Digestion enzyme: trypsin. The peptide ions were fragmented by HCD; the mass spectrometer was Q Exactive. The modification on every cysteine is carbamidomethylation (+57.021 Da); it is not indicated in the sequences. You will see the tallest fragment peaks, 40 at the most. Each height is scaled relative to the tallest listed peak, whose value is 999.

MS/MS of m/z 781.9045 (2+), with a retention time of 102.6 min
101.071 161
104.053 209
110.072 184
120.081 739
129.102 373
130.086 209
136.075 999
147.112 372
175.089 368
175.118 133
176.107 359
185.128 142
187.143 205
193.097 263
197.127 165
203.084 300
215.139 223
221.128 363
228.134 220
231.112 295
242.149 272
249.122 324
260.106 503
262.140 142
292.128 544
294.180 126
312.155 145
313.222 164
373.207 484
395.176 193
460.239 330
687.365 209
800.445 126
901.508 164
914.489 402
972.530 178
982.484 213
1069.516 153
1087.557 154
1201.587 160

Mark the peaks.
147.112	y1 +K
373.207	y3 +PE
460.239	y4 +S
687.365	y6 +NL
800.445	y7 +I
972.530	y9 +AT
1087.557	y10 +D
249.122	b2 +FT
129.102	y1-H2O
130.086	y1-NH3
231.112	b2-H2O
221.128	a2
120.081	immonium F

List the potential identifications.
1. FTINDATINLSPEK (confidence 0.99)

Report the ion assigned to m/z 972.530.
Assignment for m/z 972.530: y9, i.e. the last 9 residues (ATINLSPEK), charge 1+.

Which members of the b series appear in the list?
b2.

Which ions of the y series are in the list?
y1, y3, y4, y6, y7, y9 and y10.